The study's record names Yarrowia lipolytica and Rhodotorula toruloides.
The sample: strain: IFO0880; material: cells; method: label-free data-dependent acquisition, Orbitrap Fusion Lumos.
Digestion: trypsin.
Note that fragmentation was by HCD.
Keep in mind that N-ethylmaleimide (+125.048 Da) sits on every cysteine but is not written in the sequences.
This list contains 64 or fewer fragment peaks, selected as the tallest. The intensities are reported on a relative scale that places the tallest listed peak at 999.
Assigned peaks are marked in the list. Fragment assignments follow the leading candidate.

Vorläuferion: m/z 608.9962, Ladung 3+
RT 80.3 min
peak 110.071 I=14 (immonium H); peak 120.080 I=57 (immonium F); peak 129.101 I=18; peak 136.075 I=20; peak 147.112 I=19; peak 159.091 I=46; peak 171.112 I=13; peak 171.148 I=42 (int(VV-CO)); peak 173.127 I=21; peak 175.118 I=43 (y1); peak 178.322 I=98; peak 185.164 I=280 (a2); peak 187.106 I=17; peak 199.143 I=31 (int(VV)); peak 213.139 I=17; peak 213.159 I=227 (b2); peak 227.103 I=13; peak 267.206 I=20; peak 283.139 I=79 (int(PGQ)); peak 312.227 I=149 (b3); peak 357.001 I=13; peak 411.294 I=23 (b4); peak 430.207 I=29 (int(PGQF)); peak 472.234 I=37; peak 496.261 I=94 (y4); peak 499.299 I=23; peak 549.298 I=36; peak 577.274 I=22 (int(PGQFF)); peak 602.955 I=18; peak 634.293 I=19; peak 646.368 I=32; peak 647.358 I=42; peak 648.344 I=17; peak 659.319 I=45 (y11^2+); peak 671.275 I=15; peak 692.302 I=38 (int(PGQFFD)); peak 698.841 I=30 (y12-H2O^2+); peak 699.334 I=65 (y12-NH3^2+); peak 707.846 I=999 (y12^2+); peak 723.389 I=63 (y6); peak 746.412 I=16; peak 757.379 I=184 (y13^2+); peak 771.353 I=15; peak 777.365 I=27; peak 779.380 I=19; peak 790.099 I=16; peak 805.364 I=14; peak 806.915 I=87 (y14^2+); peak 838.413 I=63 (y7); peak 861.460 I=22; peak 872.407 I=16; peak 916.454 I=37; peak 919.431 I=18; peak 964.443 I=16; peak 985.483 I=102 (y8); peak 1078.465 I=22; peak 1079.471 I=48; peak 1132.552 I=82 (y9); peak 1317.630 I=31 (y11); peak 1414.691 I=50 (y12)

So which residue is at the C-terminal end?
Arginine (R)

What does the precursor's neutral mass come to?
Take the m/z, subtract 1.00728, multiply what remains by 3, and you get 1823.967 Da.

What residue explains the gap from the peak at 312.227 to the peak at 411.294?
The gap amounts to 99.067; the matching residue is valine (V) at residue mass 99.068.

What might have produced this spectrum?
VIVVPGQFFDLNPSHR [99%]

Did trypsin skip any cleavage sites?
It has none.

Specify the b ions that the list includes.
b2, b3 and b4.